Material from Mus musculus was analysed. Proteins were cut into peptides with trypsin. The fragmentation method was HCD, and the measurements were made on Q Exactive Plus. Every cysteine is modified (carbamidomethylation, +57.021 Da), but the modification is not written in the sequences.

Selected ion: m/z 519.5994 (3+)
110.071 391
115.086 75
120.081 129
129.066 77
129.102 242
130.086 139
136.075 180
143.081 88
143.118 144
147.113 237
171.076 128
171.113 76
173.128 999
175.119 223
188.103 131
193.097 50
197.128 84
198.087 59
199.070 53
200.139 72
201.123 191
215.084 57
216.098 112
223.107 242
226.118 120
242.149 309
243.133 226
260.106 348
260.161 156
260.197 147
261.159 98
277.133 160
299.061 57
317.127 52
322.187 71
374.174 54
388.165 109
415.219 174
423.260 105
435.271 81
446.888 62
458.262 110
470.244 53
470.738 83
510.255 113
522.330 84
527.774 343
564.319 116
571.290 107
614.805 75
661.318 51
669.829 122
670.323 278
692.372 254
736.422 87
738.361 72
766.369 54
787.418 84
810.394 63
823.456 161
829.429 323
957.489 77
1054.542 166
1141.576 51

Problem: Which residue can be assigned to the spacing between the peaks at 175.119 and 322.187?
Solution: gap=147.068; residue=phenylalanine (F); residue mass=147.068

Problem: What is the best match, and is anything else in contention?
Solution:
#1 SLQSSPQHQELFR - firm, 99%

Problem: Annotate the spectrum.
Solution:
y1: 175.12
y2: 322.19
y3: 435.27
y5: 692.37
y6: 829.43
y6++: 415.22
y7: 957.49
y8: 1054.54
y8++: 527.77
y9: 1141.58
y9++: 571.29
y10++: 614.81
b2: 201.12
y7-H2O++: 470.24
y7-NH3++: 470.74
y11-H2O++: 669.83
y11-NH3++: 670.32
a2: 173.13
int(QS-CO): 188.10
int(QS-H2O): 198.09
int(QS): 216.10
int(PQ): 226.12
int(LQ): 242.15
int(EL): 243.13
int(LF): 261.16
imm(H): 110.07
imm(F): 120.08

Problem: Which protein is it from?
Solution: Very long-chain specific acyl-CoA dehydrogenase, mitochondrial (Acadvl, P50544), residues 621 to 633.

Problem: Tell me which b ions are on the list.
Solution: b2.

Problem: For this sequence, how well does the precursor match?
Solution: The calculated m/z equals 519.5987; accordingly, the error equals +1.3 ppm.

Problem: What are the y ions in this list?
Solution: y1, y2, y3, y5, y6, y7, y8, y9 and y10.